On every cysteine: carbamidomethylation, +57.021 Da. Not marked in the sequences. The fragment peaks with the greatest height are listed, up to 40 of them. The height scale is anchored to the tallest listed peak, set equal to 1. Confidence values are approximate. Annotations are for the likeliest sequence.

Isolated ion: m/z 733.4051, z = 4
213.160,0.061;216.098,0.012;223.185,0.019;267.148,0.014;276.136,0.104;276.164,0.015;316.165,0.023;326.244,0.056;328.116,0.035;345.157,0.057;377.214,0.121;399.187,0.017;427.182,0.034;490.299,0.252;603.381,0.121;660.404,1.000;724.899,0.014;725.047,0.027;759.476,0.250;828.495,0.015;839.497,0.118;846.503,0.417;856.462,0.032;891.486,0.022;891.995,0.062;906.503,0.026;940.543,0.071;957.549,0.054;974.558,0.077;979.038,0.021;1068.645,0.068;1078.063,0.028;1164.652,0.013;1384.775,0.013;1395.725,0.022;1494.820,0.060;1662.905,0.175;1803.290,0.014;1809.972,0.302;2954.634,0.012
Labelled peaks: 276.164 is y2 | 377.214 is y3 | 490.299 is y4 | 603.381 is y5 | 660.404 is y6 | 759.476 is y7 | 846.503 is y8 | 974.558 is y9 | 213.160 is b2 | 326.244 is b3 | 839.497 is b7 | 940.543 is b8 | 1068.645 is b9 | 1395.725 is b12 | 1494.820 is b13 | 1662.905 is b15 | 1809.972 is b16 | 979.038 is b17^2 | 828.495 is y8-H2O | 957.549 is y9-NH3 | 1078.063 is b19-NH3^2 | 216.098 is int QS | 276.136 is int FQ | 316.165 is int PAF | 328.116 is int PDD | 427.182 is int PDDV
Best candidate: VILIREDTKPDDVPAFFQSVGILTTR (0.99)
PTMs: none
Matched intensity: 91%
Precursor neutral mass: 2929.591 Da

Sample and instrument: Sample from Nitrososphaera viennensis EN76. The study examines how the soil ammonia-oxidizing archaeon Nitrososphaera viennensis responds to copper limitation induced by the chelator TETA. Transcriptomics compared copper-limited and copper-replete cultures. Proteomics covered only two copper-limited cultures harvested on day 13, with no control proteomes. Sample conditions: strain: EN76; material: cells; treatment: copper limitation (TETA chelator); time: 13 days; extract: TRIzol protein extract. The proteins underwent trypsin digestion. The instrument in this experiment was Q Exactive Plus. Fragment m/z values are singly charged equivalents where a charge could be assigned, and as recorded otherwise.